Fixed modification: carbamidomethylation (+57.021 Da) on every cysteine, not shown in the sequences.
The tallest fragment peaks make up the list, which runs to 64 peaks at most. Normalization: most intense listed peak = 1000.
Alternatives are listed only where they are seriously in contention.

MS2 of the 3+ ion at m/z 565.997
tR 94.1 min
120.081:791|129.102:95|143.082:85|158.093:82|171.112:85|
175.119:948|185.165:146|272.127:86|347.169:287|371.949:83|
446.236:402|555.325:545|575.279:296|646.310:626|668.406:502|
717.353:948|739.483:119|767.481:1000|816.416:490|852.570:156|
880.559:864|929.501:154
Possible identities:
* RLGIDLVLVAAEVGDR - 0.99
Backbone bonds with an ion: 10 of 15; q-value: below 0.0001; Measured neutral mass: 1694.969 Da; Order taken from the database: R1-D5, G14-D15
Fragment annotation: {"y1": 175.119, "y3": 347.169, "y4": 446.236, "y5": 575.279, "y6": 646.310, "y7": 717.353, "y8": 816.416, "y9": 929.501, "b5": 555.325, "b6": 668.406, "b7": 767.481, "b8": 880.559, "y1-NH3": 158.093, "a7": 739.483, "a8": 852.570, "internal-AA": 143.082, "internal-LG": 171.112, "internal-AAE": 272.127}

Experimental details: organism=Microbacterium sp. Recorded for this sample: strain: HG3. Digestion enzyme: trypsin. What were the spectra measured on? Q Exactive HF.